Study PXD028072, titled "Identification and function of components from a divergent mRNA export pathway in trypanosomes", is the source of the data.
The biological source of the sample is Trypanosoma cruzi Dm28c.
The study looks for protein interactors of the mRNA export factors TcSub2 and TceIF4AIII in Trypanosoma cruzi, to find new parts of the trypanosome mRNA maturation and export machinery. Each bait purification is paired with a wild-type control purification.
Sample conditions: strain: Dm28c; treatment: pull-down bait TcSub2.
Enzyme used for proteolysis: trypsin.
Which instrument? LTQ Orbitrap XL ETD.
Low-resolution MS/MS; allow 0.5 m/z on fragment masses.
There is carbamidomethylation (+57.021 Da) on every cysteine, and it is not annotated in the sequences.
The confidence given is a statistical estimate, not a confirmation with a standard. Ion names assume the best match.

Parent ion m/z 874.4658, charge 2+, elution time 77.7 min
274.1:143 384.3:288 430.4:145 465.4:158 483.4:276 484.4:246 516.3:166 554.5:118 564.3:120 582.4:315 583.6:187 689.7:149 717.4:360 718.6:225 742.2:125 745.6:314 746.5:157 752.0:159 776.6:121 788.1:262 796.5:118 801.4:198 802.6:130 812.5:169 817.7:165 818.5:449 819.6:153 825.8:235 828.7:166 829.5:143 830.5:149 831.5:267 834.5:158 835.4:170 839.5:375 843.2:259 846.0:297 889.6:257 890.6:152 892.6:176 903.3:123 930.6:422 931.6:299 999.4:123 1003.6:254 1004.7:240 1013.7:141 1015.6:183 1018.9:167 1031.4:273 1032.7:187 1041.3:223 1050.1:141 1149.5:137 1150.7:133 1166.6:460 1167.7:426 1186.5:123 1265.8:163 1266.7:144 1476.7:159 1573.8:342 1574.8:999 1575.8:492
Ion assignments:
* 274.1 = y2
* 384.3 = b3
* 465.4 = b4-H2O
* 483.4 = b4
* 516.3 = y4
* 554.5 = a5
* 582.4 = b5
* 717.4 = y6
* 745.6 = b6
* 746.5 = b6 13C
* 818.5 = y7
* 819.6 = y7 13C
* 831.5 = a7
* 889.6 = y8
* 890.6 = y8 13C
* 930.6 = b8
* 931.6 = b8 13C
* 1003.6 = y9
* 1166.6 = y10
* 1167.7 = y10 13C
* 1265.8 = y11
* 1266.7 = y11 13C
* 1573.8 = b14
Interpretation: [+42.0106]-ILDVVYNATSNELVR [strong, 85%]; alternatively other [very weak, 15%]
Elemental formula: C77H126N20O26; Theoretical neutral mass: 1746.9152 Da; Precursor mass error: +1.0 ppm; Matched intensity: 42%; Bonds covered: 10 of 14; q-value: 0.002; From protein: 40S ribosomal protein S8 (TCDM_07254, V5BJK3); Protein positions: 113-127; Protein's organism: Trypanosoma cruzi; Residues whose order the peaks leave open: I1-D3, S10-N11, E12-L13